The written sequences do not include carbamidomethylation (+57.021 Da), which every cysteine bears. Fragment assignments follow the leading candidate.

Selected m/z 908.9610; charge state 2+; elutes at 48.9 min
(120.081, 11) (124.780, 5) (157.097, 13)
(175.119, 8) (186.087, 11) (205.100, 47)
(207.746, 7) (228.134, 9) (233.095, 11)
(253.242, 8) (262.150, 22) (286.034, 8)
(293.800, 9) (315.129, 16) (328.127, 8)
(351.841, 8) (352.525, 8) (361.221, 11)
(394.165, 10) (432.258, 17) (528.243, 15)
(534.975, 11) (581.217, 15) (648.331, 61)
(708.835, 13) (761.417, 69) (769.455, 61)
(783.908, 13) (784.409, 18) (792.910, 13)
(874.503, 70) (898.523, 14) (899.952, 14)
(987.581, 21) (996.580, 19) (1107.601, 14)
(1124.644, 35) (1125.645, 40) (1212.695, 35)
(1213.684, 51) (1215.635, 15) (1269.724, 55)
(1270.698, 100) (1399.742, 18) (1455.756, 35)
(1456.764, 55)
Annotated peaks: y1 +R (175.119); y2 +S (262.150); y3 +V (361.221); y4 +A (432.258); y6 +SE (648.331); y7 +L (761.417); y8 +L (874.503); y9 +L (987.581); y11 +PQ(deam) (1213.684); y12 +G (1270.698); y13 +E (1399.742); y14 +G (1456.764); y15++ +Q (792.910); b2 +TM (233.095); y15-H2O++ (783.908); y15-NH3++ (784.409); a2 (205.100); prec-H2O++ (899.952); QG internal (186.087); QGE internal (315.129)
Peptide matches:
1. TMQGEGPQ(deam)LLLSEAVSR: 0.99
Calculated mass: 1815.9037 Da; Precursor error: +2.1 ppm; Share of listed intensity explained: 57%; Backbone bonds with an ion: 13 of 16; Source protein: Large proline-rich protein BAG6 (BAG6, P46379); Protein positions: 1053-1069; Protein's organism: Homo sapiens; Residues the ladder does not order: T1-M2, P7-Q8, S12-E13

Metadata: Source species: Homo sapiens. The peptides come from proteins digested with trypsin. Dissociation method: HCD.